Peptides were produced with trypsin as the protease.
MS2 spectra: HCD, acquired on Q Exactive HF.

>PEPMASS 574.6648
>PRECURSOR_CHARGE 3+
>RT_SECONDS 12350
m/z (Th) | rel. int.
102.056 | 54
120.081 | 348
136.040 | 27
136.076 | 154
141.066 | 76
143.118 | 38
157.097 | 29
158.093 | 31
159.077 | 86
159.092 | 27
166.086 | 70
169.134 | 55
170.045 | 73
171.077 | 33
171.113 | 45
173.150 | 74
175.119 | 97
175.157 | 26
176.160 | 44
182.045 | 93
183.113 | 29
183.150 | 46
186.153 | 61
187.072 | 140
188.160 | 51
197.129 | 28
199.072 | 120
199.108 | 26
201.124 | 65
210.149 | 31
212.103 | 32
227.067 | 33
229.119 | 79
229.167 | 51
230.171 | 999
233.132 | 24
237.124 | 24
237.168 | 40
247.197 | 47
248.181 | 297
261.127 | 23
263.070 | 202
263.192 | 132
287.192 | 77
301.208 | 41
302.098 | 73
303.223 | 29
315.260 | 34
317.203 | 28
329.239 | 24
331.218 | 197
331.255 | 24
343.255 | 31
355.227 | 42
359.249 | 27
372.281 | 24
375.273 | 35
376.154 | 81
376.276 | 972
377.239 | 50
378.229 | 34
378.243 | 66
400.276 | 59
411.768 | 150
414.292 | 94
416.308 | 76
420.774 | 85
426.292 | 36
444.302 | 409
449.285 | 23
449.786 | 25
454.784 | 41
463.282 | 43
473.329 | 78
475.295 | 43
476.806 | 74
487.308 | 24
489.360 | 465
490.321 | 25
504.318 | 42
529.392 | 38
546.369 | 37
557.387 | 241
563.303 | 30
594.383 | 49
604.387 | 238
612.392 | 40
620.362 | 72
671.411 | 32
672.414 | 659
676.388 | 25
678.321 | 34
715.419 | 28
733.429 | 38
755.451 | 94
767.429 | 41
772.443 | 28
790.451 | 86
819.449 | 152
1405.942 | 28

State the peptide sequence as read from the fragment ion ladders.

With m/z 574.6648 and charge 3+, the precursor has a neutral mass of 1720.973 Da.

y fragments, read from the C-terminus, starting with one water and one proton (19.018):
y1 376.276: +357.258 = K(+229.16)
y2 489.360: +113.084 = L/I
y3 604.387: +115.027 = D
y4 733.429: +129.042 = E
y5 790.451: +57.022 = G
Whole peptide (MH+) minus the last y ion: 931.53 = a gap, left open

b series (read from the N-terminus; start 1.007, a proton):
b1 331.218: +330.211 = T with the terminal +229.16
b2 444.302: +113.084 = L/I
b3 557.387: +113.085 = L/I
b4 672.414: +115.027 = D
b5 819.449: +147.035 = M(+15.99)

Between the cleavages of b 819.449 and y 790.451, by the precursor mass: 113.09 = L/I

Peptide match (+229.16)-TILDM(+15.99)LGEDLK(+229.16); calc. mass 1720.969 Da. Telling L from I takes more than these masses.

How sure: firm
Peak assignments:
102.056  imm E
230.171  whole tag
302.098  internal GED
303.223  a1+
331.218  b1+
359.249  y1-NH3+
376.154  internal LDM(+15.99)
376.276  y1+
416.308  a2+
426.292  b2-H2O+
444.302  b2+
489.360  y2+
529.392  a3+
557.387  b3+
604.387  y3+
672.414  b4+
715.419  y4-H2O+
733.429  y4+
755.451  b5-CH4SO+
772.443  y5-H2O+
790.451  y5+
819.449  b5+